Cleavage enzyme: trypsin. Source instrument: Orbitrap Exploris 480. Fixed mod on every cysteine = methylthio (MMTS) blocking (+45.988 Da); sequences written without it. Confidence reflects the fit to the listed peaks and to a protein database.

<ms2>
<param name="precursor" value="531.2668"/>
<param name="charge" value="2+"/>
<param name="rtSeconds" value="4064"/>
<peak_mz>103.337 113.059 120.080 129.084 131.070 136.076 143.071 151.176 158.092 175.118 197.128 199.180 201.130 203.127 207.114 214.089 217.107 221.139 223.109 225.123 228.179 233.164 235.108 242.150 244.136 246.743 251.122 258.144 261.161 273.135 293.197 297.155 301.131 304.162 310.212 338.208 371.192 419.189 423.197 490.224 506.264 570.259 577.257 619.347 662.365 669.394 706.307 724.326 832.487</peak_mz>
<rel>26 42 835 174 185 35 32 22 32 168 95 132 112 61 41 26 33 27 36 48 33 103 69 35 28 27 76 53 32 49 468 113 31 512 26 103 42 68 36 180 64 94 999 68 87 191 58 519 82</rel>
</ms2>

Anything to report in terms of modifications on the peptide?
Yes. To report: cyclisation to pyroglutamate on the N-terminus.

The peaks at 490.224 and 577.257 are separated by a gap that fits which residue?
Gap of 87.033 observed, consistent with residue mass 87.032 for serine (S).

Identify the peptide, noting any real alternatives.
[Gln->pyro-Glu]-QLLFSADER
Reliability: 0.99

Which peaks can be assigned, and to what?
120.080 is imm F, 158.092 is y1-NH3, 175.118 is y1, 197.128 is a2, 207.114 is b2-H2O, 225.123 is b2, 233.164 is internal LF-CO, 235.108 is internal FS, 261.161 is internal LF, 304.162 is y2, 310.212 is a3, 338.208 is b3, 419.189 is y3, 490.224 is y4, 577.257 is y5, 724.326 is y6